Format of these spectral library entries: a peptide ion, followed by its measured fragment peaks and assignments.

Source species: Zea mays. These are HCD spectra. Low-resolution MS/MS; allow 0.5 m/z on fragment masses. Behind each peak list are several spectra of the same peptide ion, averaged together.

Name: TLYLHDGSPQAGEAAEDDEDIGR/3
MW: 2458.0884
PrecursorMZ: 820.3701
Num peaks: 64
129.1 126
130.1 131
136.1 240 imm(Y)
147.1 130
175.0 222 y_1
187.1 755 a_2
201.1 157
215.2 279 b_2
226.1 274
232.1 292 y_2
258.0 185
345.2 500 y_3
379.3 132
460.4 243 y_4
483.5 181
542.0 122
547.5 172
548.5 143
556.9 129 b_10++
571.1 132
589.4 408 y_5
590.3 129 y_5 isotope
592.6 148 b_11++
611.7 161
612.6 148
621.3 123 b_12++
628.5 139 b_5
629.5 123
673.5 130
693.4 121
704.5 388 y_6
720.9 154 b_14++
724.5 126
767.4 127
776.4 169
787.4 160
789.1 122
790.3 199
799.3 152
802.5 149
869.5 273 b_17-H2O++ or b_8-H2O
870.6 213
887.4 568 b_8
888.5 220 b_8 isotope
898.5 150
930.5 207
948.4 825 y_8
949.4 300 y_8 isotope
990.6 136
1019.5 999 y_9
1020.5 378 y_9 isotope
1021.6 120
1079.7 175
1090.5 470 y_10
1091.5 215 y_10 isotope
1112.5 241 b_10
1113.5 154 b_10 isotope
1183.6 154 b_11
1184.7 133 b_11 isotope
1219.5 140 y_11
1240.6 126 b_12
1276.7 290 y_12
1347.6 178 y_13
1348.6 128 y_13 isotope
ID confidence: very strong

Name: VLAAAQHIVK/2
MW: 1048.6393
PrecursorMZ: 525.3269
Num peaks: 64
129.3 197
130.2 100
136.0 105
143.0 84
147.1 162 y_1
157.2 79
173.2 69
175.2 82
177.2 165
181.2 62
184.5 55
185.2 848 a_2
186.1 68
199.2 76
201.1 77
205.2 55
213.2 440 b_2
214.2 71
229.2 66 y_2-NH3
246.2 105 y_2
251.2 57
282.2 61
284.2 175 b_3
290.2 73
337.2 78 b_4-H2O
348.3 75 y_6++
359.3 85 y_3
366.3 63
383.9 144 y_7++
408.3 59 b_5-H2O
419.4 194 y_8++
450.3 73
451.3 74
476.0 227 y_9++
477.2 71
479.3 172 y_4-NH3
493.5 56
496.4 139 y_4
521.4 99
563.4 86
564.4 125
575.5 85
576.5 78
592.4 350
593.4 57
607.5 65 y_5-NH3
620.4 94
624.5 97 y_5
675.5 62
691.5 230 b_7
692.5 62 b_7 isotope
695.5 268 y_6
696.5 52 y_6 isotope
705.5 59
720.4 92
721.4 86
731.5 179
732.5 84
766.5 340 y_7
767.5 103 y_7 isotope
784.5 70
837.6 999 y_8
838.6 292 y_8 isotope
950.7 93 y_9
ID confidence: very strong

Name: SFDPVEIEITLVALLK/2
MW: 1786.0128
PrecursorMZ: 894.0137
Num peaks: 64
129.3 442
136.0 391
147.2 205 y_1
169.1 859
175.1 236
183.2 206
185.1 291
187.1 254
197.1 591
199.2 213
201.1 315
207.1 999 a_2
213.2 246
229.1 209
235.2 384 b_2
284.3 200
312.2 255
326.2 769
350.3 314 b_3
357.1 185
373.4 283 y_3
439.3 266
441.3 336
444.4 435 y_4
447.3 208 b_4
461.4 191
498.4 179
510.5 184
543.4 280 y_5
556.4 180
568.4 367
609.5 320
611.5 201
627.5 215
656.5 239 y_6
657.4 268 b_6-H2O
675.3 241 b_6
681.5 248
688.5 231
719.6 202 y_13++
721.4 189
722.5 195
740.6 315 y_7-NH3
757.7 416 y_7
787.6 200
788.5 182 b_7
835.6 277
870.7 397 y_8
871.7 206 y_8 isotope
875.6 222
899.7 190
998.7 314
999.8 879 y_9
1000.8 326 y_9 isotope
1047.6 293
1112.8 952 y_10
1113.8 295 y_10 isotope
1129.7 201
1130.7 216
1241.9 792 y_11
1242.8 486 y_11 isotope
1341.0 191 y_12
1372.7 182
1437.9 261 y_13
ID confidence: very strong